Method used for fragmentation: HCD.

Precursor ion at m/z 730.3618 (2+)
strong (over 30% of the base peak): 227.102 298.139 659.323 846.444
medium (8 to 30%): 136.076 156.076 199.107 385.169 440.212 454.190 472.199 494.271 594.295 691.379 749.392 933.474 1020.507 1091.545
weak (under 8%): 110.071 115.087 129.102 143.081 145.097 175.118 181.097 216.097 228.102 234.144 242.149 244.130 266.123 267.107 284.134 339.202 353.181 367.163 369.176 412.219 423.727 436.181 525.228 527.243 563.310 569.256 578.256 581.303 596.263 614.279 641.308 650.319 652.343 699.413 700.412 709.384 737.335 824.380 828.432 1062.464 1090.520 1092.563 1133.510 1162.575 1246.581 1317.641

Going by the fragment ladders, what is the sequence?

Precursor neutral mass is 1458.709 Da (m/z 730.3618, charge state 2+).

Start at 19.018 (water plus a proton) and follow the y series from the C-terminus:
y1 156.076: +137.058 = H
y2 284.134: +128.058 = Q
y4 494.271: +210.137 = possibly L/I + P (order not shown)
y5 581.303: +87.032 = S
y6 652.343: +71.040 = A
y7 749.392: +97.049 = P
y8 846.444: +97.052 = P
y9 933.474: +87.030 = S
y10 1020.507: +87.033 = S
y11 1091.545: +71.038 = A
y13 1317.641: +226.096 = possibly E + P (order not shown)
Subtracting the last y ion from MH+: 142.08 = maybe A + A

Beginning at a proton (1.007), read the b ions from the N-terminus:
b2 143.081: +142.074 = maybe A + A
b4 369.176: +226.095 = possibly E + P (order not shown)
b5 440.212: +71.036 = A
b6 527.243: +87.031 = S
b7 614.279: +87.036 = S

That gives [gap 142.074][gap 226.095]ASSPPAS[gap 210.137]QH; these steps do not settle the rest.

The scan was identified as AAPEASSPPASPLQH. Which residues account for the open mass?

142.074 Da is AA, whose residues add up to 142.074.
226.095 Da is PE, whose residues add up to 226.095.
210.137 Da is PL, whose residues add up to 210.137.
The whole peptide comes to 1458.710 Da, against 1458.709 measured.

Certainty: very high
Peak labels:
y(1)	156.076
y(2)	284.134
y(4)	494.271
y(5)	581.303
y(6)	652.343
y(7)	749.392
y(8)	846.444
y(8)(2+)	423.727
y(9)	933.474
y(10)	1020.507
y(11)	1091.545
y(13)	1317.641
y(13)(2+)	659.323
b(2)	143.081
b(4)	369.176
b(5)	440.212
b(6)	527.243
b(7)	614.279
y(2)-H2O	266.123
y(2)-NH3	267.107
y(8)-H2O	828.432
y(13)-H2O(2+)	650.319
b(7)-H2O	596.263
a(2)	115.087
a(5)	412.219
int PE-CO	199.107
int PE	227.102
int LQ	242.149
int APE	298.139
int PLQ	339.202
int SPPA	353.181
int PEAS	385.169
int PEASS	472.199
int PEASSP	569.256
imm. H	110.071